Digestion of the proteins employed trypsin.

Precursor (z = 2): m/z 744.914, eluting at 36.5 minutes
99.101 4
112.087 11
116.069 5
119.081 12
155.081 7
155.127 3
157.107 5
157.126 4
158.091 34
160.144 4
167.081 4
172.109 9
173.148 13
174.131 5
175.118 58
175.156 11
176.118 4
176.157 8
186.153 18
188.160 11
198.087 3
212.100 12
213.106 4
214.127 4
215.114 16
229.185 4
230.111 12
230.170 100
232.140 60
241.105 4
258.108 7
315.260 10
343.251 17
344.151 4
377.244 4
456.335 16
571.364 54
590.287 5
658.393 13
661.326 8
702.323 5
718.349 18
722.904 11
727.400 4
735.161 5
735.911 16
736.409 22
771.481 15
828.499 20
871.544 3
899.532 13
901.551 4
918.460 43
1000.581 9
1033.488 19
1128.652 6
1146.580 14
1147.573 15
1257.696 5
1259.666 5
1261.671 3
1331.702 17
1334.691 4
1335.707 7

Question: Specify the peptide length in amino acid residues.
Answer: Residues: 12.

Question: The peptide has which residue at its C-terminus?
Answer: Arginine [R].

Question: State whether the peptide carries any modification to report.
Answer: Yes. What should be reported: a TMT 6/10/11-plex tag on the N-terminus.

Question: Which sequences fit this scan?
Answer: (tmt)-LLDSLGATQEGR
Match probability: 0.99

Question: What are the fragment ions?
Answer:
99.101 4 ?
112.087 11 immonium R-NH3
116.069 5 ?
119.081 12 ?
155.081 7 ?
155.127 3 ?
157.107 5 y1-H2O
157.126 4 ?
158.091 34 y1-NH3
160.144 4 ?
167.081 4 ?
172.109 9 ?
173.148 13 ?
174.131 5 ?
175.118 58 y1
175.156 11 ?
176.118 4 ?
176.157 8 ?
186.153 18 ?
188.160 11 ?
198.087 3 ?
212.100 12 ?
213.106 4 ?
214.127 4 y2-H2O
215.114 16 y2-NH3
229.185 4 ?
230.111 12 internal-TQ
230.170 100 tag ion
232.140 60 y2
241.105 4 ?
258.108 7 internal-QE
315.260 10 a1
343.251 17 b1
344.151 4 y3-NH3
377.244 4 ?
456.335 16 b2
571.364 54 b3
590.287 5 y5
658.393 13 b4
661.326 8 y6
702.323 5 ?
718.349 18 y7
722.904 11 ?
727.400 4 ?
735.161 5 ?
735.911 16 precursor-H2O^2+
736.409 22 precursor-NH3^2+
771.481 15 b5
828.499 20 b6
871.544 3 a7
899.532 13 b7
901.551 4 ?
918.460 43 y9
1000.581 9 b8
1033.488 19 y10
1128.652 6 b9
1146.580 14 y11
1147.573 15 ?
1257.696 5 b10
1259.666 5 ?
1261.671 3 ?
1331.702 17 ?
1334.691 4 ?
1335.707 7 ?

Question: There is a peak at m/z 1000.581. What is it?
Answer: m/z 1000.581 corresponds to b8, i.e. the first 8 residues (LLDSLGAT), charge 1+.